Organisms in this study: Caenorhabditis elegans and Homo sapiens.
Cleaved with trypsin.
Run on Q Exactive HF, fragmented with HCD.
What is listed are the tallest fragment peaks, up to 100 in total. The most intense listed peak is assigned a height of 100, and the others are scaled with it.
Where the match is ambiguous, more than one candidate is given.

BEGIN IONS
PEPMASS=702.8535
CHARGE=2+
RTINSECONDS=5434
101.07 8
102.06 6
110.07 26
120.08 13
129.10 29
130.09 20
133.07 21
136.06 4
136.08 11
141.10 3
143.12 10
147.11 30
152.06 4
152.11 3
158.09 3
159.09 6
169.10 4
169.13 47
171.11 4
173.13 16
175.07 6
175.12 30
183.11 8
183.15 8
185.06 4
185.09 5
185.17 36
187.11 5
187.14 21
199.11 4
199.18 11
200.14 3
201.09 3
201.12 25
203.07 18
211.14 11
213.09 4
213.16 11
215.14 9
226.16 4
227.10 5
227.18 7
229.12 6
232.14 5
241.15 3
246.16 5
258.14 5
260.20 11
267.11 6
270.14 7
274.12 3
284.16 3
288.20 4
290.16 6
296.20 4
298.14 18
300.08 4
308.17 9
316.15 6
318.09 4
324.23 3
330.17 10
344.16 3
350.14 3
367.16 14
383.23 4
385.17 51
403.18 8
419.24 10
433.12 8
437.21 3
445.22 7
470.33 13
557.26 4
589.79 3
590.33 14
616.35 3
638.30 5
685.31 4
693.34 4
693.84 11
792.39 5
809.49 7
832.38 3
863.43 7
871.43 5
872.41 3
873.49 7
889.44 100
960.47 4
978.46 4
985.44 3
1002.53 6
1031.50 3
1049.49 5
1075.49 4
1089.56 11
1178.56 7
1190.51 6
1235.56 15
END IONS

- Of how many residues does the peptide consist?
  14 residues.

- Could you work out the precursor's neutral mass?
  Result 1403.692 Da; calc: (m/z − 1.00728) × 2.

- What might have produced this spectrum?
  DSISIPSDSGASLR
Certainty: 99%

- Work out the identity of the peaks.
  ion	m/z
y9	889.44
b4-18	385.17
y1	175.12
b2	203.07
b3-18	298.14
y6	590.33
y11	1089.56
b4	403.18
y9(2+)	445.22
b3	316.15
y10	1002.53
a2	175.07
y9-18	871.43
y8	792.39
y2	288.20
b2-18	185.06
y9-17	872.41
y1-17	158.09

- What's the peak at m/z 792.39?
  The signal at m/z 792.39 corresponds to y8, namely the last 8 residues (SDSGASLR), charge 1+.

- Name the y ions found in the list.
  y1, y2, y6, y8, y9, y10 and y11.